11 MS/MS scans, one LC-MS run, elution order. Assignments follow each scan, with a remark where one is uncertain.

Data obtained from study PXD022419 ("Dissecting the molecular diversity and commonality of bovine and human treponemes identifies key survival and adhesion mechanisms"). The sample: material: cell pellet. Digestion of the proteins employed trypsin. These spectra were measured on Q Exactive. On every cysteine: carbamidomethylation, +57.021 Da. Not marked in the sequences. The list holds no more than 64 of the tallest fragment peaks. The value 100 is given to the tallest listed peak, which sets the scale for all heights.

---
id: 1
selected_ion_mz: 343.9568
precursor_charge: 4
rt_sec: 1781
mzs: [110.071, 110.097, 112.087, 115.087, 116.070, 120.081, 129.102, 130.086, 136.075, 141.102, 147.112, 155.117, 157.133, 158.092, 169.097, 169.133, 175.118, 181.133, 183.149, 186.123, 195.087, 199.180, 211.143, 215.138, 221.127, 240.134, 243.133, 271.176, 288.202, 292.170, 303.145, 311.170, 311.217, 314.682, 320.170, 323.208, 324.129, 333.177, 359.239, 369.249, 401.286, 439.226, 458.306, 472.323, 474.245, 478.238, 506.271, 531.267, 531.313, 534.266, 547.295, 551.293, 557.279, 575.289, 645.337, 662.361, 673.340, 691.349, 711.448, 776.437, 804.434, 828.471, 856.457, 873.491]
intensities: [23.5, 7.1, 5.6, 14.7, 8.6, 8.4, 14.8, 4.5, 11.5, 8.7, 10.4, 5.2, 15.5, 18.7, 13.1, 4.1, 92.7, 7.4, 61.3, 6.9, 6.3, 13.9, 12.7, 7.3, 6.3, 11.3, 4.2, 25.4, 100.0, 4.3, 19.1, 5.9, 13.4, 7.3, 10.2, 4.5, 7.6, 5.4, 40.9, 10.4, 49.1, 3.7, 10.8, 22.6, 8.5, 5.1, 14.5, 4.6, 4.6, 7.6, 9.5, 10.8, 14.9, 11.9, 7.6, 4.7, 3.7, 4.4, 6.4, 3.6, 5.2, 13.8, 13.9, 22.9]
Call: PIEGHKPAAALLR
Confidence in the match: 99%
Alternative assignments: none
Mods: none
Calculated monoisotopic mass: 1371.7987 Da
Intensity explained: 57%
Protein match: (R)-2-hydroxyglutaryl-CoA dehydratase subunit alpha (HMPREF9195_01436, A0AA87TGD5)
Explained peaks: 175.118 -> y1, 288.202 -> y2, 401.286 -> y3, 472.323 -> y4, 711.448 -> y7, 211.143 -> b2, 534.266 -> b5, 662.361 -> b6, 158.092 -> y1-NH3, 271.176 -> y2-NH3, 645.337 -> b6-NH3, 183.149 -> a2, 506.271 -> a5, 141.102 -> internal PA-CO, 169.097 -> internal PA, 195.087 -> internal GH, 215.138 -> internal IE-CO, 240.134 -> internal PAA, 243.133 -> internal IE, 311.170 -> internal PAAA, 324.129 -> internal EGH, 369.249 -> internal AALL, 110.071 -> imm. H, 112.087 -> imm. R-NH3

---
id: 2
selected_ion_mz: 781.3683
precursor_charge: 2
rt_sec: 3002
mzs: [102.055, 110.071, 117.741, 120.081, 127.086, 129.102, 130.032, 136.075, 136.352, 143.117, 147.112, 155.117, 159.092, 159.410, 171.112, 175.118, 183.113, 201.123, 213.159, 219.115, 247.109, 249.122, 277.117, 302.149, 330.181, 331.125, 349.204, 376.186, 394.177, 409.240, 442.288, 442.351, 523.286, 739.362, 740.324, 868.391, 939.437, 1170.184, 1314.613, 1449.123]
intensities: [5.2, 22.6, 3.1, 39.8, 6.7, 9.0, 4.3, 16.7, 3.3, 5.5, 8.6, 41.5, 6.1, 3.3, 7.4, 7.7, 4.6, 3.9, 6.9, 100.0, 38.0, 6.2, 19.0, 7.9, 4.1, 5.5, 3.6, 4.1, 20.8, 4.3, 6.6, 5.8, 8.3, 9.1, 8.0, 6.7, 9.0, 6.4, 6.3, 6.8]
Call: M[+15.9949]VFEVAESENYVK at M+1
Confidence in the match: 99%
Alternative assignments: none
Mods: oxidation on M1
Calculated monoisotopic mass: 1559.7178 Da
Intensity explained: 67%
Protein match: Elongation factor P (efp, A0AA87NMJ5)
Explained peaks: 147.112 -> y1, 409.240 -> y3, 523.286 -> y4, 739.362 -> y6, 939.437 -> y8, 1314.613 -> y11, 247.109 -> b2, 394.177 -> b3, 129.102 -> y1-H2O, 183.113 -> b2-CH4SO, 330.181 -> b3-CH4SO, 219.115 -> a2, 143.117 -> internal VA-CO, 171.112 -> internal VA, 249.122 -> internal FE-CO, 277.117 -> internal FE, 331.125 -> internal SEN, 376.186 -> internal VFE, 102.055 -> imm. E, 120.081 -> imm. F, 136.075 -> imm. Y

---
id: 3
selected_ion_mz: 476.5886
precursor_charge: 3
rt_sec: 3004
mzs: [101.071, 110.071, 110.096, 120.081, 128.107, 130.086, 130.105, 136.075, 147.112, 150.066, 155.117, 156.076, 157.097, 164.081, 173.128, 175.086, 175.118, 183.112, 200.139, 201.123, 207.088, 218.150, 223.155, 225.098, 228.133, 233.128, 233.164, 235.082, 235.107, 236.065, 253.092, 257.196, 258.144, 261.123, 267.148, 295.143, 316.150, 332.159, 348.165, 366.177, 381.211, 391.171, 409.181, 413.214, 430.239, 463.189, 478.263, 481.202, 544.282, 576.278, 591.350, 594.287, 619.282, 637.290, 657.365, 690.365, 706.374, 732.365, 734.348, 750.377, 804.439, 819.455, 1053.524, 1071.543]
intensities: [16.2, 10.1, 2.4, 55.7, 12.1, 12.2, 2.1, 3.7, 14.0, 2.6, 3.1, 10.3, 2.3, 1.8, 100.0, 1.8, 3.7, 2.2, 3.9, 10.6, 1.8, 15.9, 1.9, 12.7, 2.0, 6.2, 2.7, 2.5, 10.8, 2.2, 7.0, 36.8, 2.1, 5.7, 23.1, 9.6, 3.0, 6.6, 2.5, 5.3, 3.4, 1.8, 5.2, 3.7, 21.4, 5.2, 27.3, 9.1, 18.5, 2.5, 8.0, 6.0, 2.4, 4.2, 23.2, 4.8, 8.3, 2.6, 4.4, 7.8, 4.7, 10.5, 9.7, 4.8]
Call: TVGVN[+0.9840]HIDIPYAK
Confidence in the match: 98%
Alternative assignments: none
Mods: deamidation on N5
Calculated monoisotopic mass: 1426.7456 Da
Intensity explained: 43%
Protein match: D-lactate dehydrogenase (HMPREF9195_01426, A0AA87NM46)
Explained peaks: 147.112 -> y1, 218.150 -> y2, 381.211 -> y3, 478.263 -> y4, 591.350 -> y5, 706.374 -> y6, 819.455 -> y7, 1071.543 -> y9, 201.123 -> b2, 258.144 -> b3, 130.086 -> y1-NH3, 200.139 -> y2-H2O, 1053.524 -> y9-H2O, 183.112 -> b2-H2O, 173.128 -> a2, 332.159 -> internal PYA, 366.177 -> internal N[+0.9840]HI, 409.181 -> internal GVN[+0.9840]H, 481.202 -> internal N[+0.9840]HID, 110.071 -> imm. H, 136.075 -> imm. Y

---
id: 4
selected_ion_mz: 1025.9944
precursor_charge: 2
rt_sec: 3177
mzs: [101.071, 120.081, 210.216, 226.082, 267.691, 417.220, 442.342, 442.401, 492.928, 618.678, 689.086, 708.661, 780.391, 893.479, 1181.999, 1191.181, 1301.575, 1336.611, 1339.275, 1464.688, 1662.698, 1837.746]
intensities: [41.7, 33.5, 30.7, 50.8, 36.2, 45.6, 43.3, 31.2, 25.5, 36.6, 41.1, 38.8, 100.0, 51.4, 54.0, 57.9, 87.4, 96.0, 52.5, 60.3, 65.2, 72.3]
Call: QNETLQENEAISYIGQGR at M+1
Confidence in the match: 60%
Alternative assignments: another sequence or form, 40%
Explained peaks: 417.220 -> y4, 780.391 -> y7, 893.479 -> y8, 1464.688 -> y13, 226.082 -> b2-NH3, 101.071 -> a1

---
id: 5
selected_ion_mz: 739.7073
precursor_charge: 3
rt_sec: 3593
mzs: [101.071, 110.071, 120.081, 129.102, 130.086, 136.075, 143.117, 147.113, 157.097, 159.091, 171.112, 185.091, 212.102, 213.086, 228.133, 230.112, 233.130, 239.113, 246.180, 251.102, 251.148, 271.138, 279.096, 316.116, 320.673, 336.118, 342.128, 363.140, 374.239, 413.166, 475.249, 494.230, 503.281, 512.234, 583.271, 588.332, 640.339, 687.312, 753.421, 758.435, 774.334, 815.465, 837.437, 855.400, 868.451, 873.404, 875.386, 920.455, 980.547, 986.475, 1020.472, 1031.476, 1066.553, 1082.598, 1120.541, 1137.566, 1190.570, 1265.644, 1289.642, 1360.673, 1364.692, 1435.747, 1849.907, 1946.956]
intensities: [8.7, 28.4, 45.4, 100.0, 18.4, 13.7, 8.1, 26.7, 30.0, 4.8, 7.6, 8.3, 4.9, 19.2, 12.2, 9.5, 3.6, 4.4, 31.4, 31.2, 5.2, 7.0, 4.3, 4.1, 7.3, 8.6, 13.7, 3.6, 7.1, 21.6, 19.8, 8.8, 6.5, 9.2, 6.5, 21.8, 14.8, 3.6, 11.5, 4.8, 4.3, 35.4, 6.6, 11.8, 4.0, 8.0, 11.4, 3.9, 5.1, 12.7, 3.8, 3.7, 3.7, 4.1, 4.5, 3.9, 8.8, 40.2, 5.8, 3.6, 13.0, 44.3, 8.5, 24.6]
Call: no confident match

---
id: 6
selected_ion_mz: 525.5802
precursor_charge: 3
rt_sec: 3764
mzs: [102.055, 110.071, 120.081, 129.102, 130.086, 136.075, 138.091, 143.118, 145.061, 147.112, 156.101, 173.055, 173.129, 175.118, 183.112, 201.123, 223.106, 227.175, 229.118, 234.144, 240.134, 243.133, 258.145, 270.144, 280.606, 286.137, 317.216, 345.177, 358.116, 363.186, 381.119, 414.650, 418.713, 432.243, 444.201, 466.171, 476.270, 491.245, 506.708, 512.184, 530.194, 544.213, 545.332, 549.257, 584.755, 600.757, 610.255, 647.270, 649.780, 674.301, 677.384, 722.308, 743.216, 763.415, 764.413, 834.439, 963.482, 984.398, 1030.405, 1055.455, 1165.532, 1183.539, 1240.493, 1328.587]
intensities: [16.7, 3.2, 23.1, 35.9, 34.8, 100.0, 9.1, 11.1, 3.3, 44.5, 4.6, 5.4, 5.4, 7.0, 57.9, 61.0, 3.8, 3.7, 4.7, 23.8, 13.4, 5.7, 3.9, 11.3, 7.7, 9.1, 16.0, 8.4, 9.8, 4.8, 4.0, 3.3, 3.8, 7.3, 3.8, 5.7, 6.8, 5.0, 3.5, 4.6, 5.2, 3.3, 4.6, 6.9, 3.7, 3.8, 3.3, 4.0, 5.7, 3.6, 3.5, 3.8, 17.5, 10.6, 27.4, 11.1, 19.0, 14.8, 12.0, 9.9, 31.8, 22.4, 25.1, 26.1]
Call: EVYSDEIGVLDGIK, carrying a calcium ion in place of two protons (+37.947 Da) at an undetermined site
Confidence in the match: 90%
Alternative assignments: none
Protein match: Glutaconyl-CoA decarboxylase subunit alpha (HMPREF9195_01433, A0AA87TER5)
Explained peaks: 147.112 -> y1, 317.216 -> y3, 432.243 -> y4, 545.332 -> y5, 491.245 -> y9++, 1183.539 -> y11, 229.118 -> b2, 1030.405 -> b9, 129.102 -> y1-H2O, 130.086 -> y1-NH3, 963.482 -> y9-H2O, 1165.532 -> y11-H2O, 1328.587 -> y12-H2O, 743.216 -> b6-H2O, 1240.493 -> b11-H2O, 102.055 -> a1, 201.123 -> a2, 145.061 -> internal DG-CO, 173.055 -> internal DG, 286.137 -> internal LDG, 136.075 -> imm. Y

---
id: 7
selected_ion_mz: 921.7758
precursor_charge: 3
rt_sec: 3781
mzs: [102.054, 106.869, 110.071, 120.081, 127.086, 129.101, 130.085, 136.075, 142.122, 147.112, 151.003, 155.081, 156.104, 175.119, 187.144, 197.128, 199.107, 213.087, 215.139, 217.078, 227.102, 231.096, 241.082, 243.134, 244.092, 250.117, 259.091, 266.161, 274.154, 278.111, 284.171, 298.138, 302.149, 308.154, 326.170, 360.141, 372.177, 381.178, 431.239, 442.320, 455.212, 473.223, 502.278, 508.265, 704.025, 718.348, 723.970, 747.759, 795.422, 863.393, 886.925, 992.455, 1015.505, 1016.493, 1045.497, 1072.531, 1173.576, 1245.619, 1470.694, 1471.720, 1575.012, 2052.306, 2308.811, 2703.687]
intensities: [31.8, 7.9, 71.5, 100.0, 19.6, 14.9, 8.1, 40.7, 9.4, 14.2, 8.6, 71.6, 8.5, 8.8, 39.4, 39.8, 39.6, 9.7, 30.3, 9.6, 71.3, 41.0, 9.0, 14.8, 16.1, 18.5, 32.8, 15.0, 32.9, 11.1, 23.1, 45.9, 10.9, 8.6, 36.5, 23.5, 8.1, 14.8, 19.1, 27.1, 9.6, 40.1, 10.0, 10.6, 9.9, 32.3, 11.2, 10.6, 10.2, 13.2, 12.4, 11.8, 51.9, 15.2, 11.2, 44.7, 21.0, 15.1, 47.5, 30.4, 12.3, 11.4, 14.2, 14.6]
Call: ITEEIENYPGFPEATGPSLSEAFHK
Confidence in the match: 99%
Alternative assignments: none
Mods: none
Calculated monoisotopic mass: 2762.3075 Da
Intensity explained: 80%
Protein match: Thioredoxin reductase (HMPREF9195_02121, A0AA87TE86)
Explained peaks: 147.112 -> y1, 284.171 -> y2, 431.239 -> y3, 502.278 -> y4, 718.348 -> y6, 1015.505 -> y9, 508.265 -> y9++, 1072.531 -> y10, 1173.576 -> y11, 1470.694 -> y14, 215.139 -> b2, 473.223 -> b4, 992.455 -> b8, 129.101 -> y1-H2O, 130.085 -> y1-NH3, 266.161 -> y2-H2O, 243.134 -> y4-NH3++, 1016.493 -> y19-NH3++, 197.128 -> b2-H2O, 326.170 -> b3-H2O, 455.212 -> b4-H2O, 187.144 -> a2, 127.086 -> internal PG-CO, 155.081 -> internal PG, 199.107 -> internal PE-CO, 213.087 -> internal TE-H2O, 227.102 -> internal PE, 231.096 -> internal TE, 241.082 -> internal EE-H2O, 244.092 -> internal EN, 250.117 -> internal NY-CO, 259.091 -> internal EE, 278.111 -> internal NY, 298.138 -> internal PEA, 302.149 -> internal PGF, 360.141 -> internal TEE, 372.177 -> internal EEI, 102.054 -> imm. E, 110.071 -> imm. H, 120.081 -> imm. F, 136.075 -> imm. Y

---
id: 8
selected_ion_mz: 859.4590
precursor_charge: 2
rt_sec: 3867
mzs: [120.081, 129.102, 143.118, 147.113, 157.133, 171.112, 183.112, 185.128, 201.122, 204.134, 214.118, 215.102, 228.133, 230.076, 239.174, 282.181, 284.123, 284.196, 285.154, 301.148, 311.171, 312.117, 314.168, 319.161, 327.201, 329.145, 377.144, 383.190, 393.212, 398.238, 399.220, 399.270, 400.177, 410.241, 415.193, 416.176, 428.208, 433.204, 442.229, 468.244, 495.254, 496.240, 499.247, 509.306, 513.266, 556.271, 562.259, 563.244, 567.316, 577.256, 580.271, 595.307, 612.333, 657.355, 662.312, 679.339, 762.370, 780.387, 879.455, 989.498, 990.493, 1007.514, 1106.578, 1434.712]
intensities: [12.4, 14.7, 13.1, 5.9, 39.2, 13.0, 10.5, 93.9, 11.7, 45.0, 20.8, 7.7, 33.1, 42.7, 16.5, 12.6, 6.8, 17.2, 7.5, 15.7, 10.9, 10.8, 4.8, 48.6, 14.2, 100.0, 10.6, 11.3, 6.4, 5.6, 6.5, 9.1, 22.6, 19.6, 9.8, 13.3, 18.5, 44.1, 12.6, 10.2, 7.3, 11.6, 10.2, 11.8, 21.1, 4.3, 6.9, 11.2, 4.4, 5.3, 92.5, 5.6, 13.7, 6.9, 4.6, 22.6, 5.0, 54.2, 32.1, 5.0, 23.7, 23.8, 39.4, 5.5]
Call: LAVNDVVQVTVFNN[+0.9840]GK
Confidence in the match: 99%
Alternative assignments: none
Mods: deamidation on N14
Calculated monoisotopic mass: 1716.9046 Da
Intensity explained: 83%
Protein match: DNA-directed RNA polymerase subunit delta (HMPREF9195_01507, A0AA87NLR2)
Explained peaks: 147.113 -> y1, 204.134 -> y2, 319.161 -> y3, 433.204 -> y4, 580.271 -> y5, 679.339 -> y6, 780.387 -> y7, 879.455 -> y8, 1007.514 -> y9, 1106.578 -> y10, 1434.712 -> y13, 185.128 -> b2, 284.196 -> b3, 398.238 -> b4, 513.266 -> b5, 612.333 -> b6, 129.102 -> y1-H2O, 301.148 -> y3-H2O, 415.193 -> y4-H2O, 416.176 -> y4-NH3, 563.244 -> y5-NH3, 662.312 -> y6-NH3, 762.370 -> y7-H2O, 989.498 -> y9-H2O, 990.493 -> y9-NH3, 495.254 -> b5-H2O, 496.240 -> b5-NH3, 595.307 -> b6-NH3, 157.133 -> a2, 143.118 -> internal AV-CO, 171.112 -> internal AV, 183.112 -> internal VT-H2O, 201.122 -> internal VT, 214.118 -> internal VN, 215.102 -> internal DV, 228.133 -> internal VQ, 230.076 -> internal ND, 285.154 -> internal AVN, 314.168 -> internal DVV, 327.201 -> internal VVQ, 329.145 -> internal VND, 377.144 -> internal FNN[+0.9840], 442.229 -> internal DVVQ, 120.081 -> imm. F

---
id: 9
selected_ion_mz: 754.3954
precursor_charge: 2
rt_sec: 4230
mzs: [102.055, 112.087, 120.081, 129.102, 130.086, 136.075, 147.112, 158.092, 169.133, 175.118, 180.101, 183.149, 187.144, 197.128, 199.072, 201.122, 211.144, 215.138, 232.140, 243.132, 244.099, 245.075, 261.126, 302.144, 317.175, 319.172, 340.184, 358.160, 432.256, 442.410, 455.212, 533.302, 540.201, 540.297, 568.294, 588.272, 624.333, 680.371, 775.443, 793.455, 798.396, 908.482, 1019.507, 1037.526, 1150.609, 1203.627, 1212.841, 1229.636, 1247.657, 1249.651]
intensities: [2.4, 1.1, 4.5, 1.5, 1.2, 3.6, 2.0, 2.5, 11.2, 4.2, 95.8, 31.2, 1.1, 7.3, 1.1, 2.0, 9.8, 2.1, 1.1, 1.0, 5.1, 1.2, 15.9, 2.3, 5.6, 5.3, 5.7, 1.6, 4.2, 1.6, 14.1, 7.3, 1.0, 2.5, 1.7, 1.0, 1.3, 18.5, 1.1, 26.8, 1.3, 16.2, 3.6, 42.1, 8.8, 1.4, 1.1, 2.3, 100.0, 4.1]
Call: LM[+15.9949]PIEDIFTISGR
Confidence in the match: 99%
Alternative assignments: none
Mods: oxidation on M2
Calculated monoisotopic mass: 1506.7752 Da
Intensity explained: 71%
Explained peaks: 175.118 -> y1, 232.140 -> y2, 319.172 -> y3, 432.256 -> y4, 533.302 -> y5, 680.371 -> y6, 793.455 -> y7, 908.482 -> y8, 1037.526 -> y9, 1150.609 -> y10, 1247.657 -> y11, 624.333 -> y11++, 261.126 -> b2, 158.092 -> y1-NH3, 302.144 -> y3-NH3, 775.443 -> y7-H2O, 1019.507 -> y9-H2O, 197.128 -> b2-CH4SO, 183.149 -> internal PI-CO, 187.144 -> internal TI-CO, 201.122 -> internal IS, 211.144 -> internal PI, 215.138 -> internal TI, 243.132 -> internal IE, 245.075 -> internal ED, 340.184 -> internal PIE, 358.160 -> internal IED, 455.212 -> internal PIED, 568.294 -> internal PIEDI, 102.055 -> imm. E, 112.087 -> imm. R-NH3, 120.081 -> imm. F

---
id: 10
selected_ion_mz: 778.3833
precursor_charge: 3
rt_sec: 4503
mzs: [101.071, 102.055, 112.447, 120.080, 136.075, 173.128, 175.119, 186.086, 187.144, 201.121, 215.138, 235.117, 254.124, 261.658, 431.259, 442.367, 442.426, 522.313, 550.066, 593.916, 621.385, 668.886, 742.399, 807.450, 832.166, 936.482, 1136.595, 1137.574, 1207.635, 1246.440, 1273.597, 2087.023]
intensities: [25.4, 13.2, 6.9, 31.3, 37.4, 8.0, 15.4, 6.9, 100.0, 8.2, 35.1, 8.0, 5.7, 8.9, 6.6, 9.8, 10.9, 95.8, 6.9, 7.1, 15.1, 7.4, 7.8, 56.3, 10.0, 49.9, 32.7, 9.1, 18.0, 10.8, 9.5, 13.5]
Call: TLGQEFESYAASLEGEVPHIR
Confidence in the match: 90%
Alternative assignments: none
Mods: none
Calculated monoisotopic mass: 2332.1335 Da
Intensity explained: 82%
Protein match: Aspartate ammonia-lyase (HMPREF9195_00168, A0AA87NP35)
Explained peaks: 175.119 -> y1, 522.313 -> y4, 261.658 -> y4++, 621.385 -> y5, 807.450 -> y7, 936.482 -> y8, 1136.595 -> y10, 1207.635 -> y11, 215.138 -> b2, 187.144 -> a2, 173.128 -> internal SL-CO, 186.086 -> internal GQ, 201.121 -> internal SL, 235.117 -> internal PH, 101.071 -> imm. Q, 102.055 -> imm. E, 120.080 -> imm. F, 136.075 -> imm. Y

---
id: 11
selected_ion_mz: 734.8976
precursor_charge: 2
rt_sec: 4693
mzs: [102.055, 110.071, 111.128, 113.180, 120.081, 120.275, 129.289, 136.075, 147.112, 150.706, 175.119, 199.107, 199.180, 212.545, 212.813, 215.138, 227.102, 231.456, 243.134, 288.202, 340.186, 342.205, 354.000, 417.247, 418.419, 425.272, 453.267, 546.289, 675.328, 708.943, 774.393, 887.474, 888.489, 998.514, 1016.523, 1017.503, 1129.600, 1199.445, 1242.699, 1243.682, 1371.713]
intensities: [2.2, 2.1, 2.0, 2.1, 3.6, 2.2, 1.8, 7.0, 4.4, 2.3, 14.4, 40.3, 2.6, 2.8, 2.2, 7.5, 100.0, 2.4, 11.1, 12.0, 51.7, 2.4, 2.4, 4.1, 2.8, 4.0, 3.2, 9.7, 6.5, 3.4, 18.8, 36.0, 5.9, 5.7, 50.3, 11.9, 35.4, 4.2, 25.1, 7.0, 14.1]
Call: PELIELVEEEIR
Confidence in the match: 99%
Alternative assignments: none
Mods: none
Calculated monoisotopic mass: 1467.7821 Da
Intensity explained: 85%
Protein match: Elongation factor Tu (tuf, A0AA87NW34)
Explained peaks: 175.119 -> y1, 288.202 -> y2, 417.247 -> y3, 546.289 -> y4, 675.328 -> y5, 774.393 -> y6, 887.474 -> y7, 1016.523 -> y8, 1129.600 -> y9, 1242.699 -> y10, 1371.713 -> y11, 227.102 -> b2, 340.186 -> b3, 453.267 -> b4, 998.514 -> y8-H2O, 199.107 -> a2, 425.272 -> a4, 215.138 -> internal EL-CO, 243.134 -> internal EL, 102.055 -> imm. E